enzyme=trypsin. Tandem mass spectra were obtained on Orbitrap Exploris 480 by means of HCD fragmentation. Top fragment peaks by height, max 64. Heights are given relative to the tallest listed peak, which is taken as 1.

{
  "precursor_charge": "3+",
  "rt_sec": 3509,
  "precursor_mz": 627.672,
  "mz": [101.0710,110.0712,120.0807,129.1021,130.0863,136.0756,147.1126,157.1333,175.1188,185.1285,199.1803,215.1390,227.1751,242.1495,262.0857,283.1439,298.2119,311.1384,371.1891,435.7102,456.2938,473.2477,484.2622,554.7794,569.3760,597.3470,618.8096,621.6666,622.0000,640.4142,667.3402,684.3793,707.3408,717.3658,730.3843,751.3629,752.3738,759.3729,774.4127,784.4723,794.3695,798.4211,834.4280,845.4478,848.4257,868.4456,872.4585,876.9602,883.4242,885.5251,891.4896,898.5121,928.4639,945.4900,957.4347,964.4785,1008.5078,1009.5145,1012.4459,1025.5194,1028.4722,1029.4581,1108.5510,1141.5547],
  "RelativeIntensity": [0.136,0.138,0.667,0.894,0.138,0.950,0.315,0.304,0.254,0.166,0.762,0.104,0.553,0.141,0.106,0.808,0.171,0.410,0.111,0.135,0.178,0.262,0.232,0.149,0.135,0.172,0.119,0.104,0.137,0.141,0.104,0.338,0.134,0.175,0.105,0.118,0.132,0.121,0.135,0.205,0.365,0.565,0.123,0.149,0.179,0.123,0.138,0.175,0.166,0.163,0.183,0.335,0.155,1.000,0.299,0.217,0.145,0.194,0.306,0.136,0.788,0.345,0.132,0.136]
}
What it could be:
1. KTELC[+57.0215]HTLNGSALALPR (confidence 90%)
Chemical formula: C80H137N25O25S
Intensity explained: 13%
Bonds covered: 8 of 16
Measured neutral mass: 1879.994 Da
Order not shown by the fragments: T2-T7, G10-S11, A14-P16
Annotated peaks: 110.07 = imm. H, 175.12 = y1, 435.71 = b7++, 456.29 = y4, 569.38 = y5, 621.67 = prec-H2O+++, 622.00 = prec-NH3+++, 640.41 = y6, 751.36 = b6-H2O, 784.47 = y8, 868.45 = y16-NH3++, 876.96 = y16++, 898.51 = y9
Probable co-eluting peptide: FYFNSLTAHR (2+, m/z 628.31): 311.14 = b2, 484.26 = y4, 597.35 = y5, 684.38 = y6, 798.42 = y7, 945.49 = y8, 1108.55 = y9